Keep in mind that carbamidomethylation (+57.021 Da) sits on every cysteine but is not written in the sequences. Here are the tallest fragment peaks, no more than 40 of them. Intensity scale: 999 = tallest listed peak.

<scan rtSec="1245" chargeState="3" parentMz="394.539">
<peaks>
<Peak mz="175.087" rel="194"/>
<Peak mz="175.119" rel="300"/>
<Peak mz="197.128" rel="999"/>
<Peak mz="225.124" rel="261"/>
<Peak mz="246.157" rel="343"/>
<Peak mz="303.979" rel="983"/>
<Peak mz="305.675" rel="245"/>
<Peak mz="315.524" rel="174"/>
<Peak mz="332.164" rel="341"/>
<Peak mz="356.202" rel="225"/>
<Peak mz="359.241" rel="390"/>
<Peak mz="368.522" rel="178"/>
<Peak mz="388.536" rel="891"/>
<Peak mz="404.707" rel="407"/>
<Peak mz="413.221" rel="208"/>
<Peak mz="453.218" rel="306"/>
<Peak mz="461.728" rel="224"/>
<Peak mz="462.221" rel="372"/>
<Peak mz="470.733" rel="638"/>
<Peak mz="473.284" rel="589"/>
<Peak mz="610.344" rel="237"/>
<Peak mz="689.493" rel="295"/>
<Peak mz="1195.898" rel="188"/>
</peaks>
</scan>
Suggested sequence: QLDNTHNLAR
Estimated probability: 0.99
Modified residues: none
Monoisotopic mass: 1180.5949 Da
Explained intensity: 59%
Backbone bonds with an ion: 8 of 9
Organism: Danio rerio
Neutral mass: 1180.595 Da
Residues whose order the peaks leave open: Q1-L2
Annotation: y1+ (175.119) | y2+ (246.157) | y3+ (359.241) | y4+ (473.284) | y5+ (610.344) | y5++ (305.675) | y6++ (356.202) | y7++ (413.221) | y8++ (470.733) | y7-NH3++ (404.707) | y8-H2O++ (461.728) | y8-NH3++ (462.221) | b2-NH3+ (225.124) | p-H2O+++ (388.536)

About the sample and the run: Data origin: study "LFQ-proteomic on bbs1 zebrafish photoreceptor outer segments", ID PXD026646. organism=Danio rerio. Study of the role of Bbs1/BBSome in zebrafish photoreceptor outer segment protein composition. Outer segments were mechanically isolated and sucrose-gradient enriched from adult (5 month) zygotic bbs1 mutants and wild-type sibling controls (4 pooled samples each) and analysed by label-free quantitative proteomics. The sample: material: photoreceptor outer segments (retina); genotype: wild type sibling; time: adult, 5 months; extract: sucrose gradient enriched outer segments. Proteins were cut into peptides with trypsin. MS instrument: Q Exactive HF | fragmentation: HCD.